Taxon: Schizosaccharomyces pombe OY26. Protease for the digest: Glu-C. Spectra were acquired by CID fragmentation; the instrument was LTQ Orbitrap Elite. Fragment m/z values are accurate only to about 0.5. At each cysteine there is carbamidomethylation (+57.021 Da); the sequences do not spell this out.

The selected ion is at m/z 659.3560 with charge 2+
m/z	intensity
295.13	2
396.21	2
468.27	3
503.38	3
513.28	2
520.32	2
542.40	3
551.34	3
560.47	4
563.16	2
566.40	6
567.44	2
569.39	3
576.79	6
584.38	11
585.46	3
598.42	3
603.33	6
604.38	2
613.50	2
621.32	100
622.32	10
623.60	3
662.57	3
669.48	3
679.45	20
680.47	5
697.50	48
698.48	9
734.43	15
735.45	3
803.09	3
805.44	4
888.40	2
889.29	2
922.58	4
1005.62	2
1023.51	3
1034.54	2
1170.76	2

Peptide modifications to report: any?
None.

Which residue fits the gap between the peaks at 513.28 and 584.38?
Gap of 71.10 observed, consistent with residue mass 71.04 for alanine (A).

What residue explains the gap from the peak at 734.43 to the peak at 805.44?
Gap 71.01: alanine (A), residue mass 71.04.

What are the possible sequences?
VALTQALPQTFE
ID confidence: secure

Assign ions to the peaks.
295.13 is y2, 396.21 is y3, 513.28 is b5, 566.40 is b6-H2O, 584.38 is b6, 585.46 is b6 isotope, 603.33 is y5-H2O, 621.32 is y5, 622.32 is y5 isotope, 669.48 is a7, 679.45 is b7-H2O, 697.50 is b7, 698.48 is b7 isotope, 734.43 is y6, 735.45 is y6 isotope, 805.44 is y7, 922.58 is b9, 1005.62 is b10-H2O, 1023.51 is b10, 1034.54 is y9, 1170.76 is b11

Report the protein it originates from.
Uncharacterized hydrolase C215.10 (SPBC215.10, O94314), residues 202 to 213.

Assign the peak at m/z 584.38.
m/z 584.38: b6, the first 6 residues (VALTQA), charge 1+.

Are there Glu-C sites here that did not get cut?
No missed sites.

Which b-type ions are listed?
b5, b6, b7, b9, b10 and b11.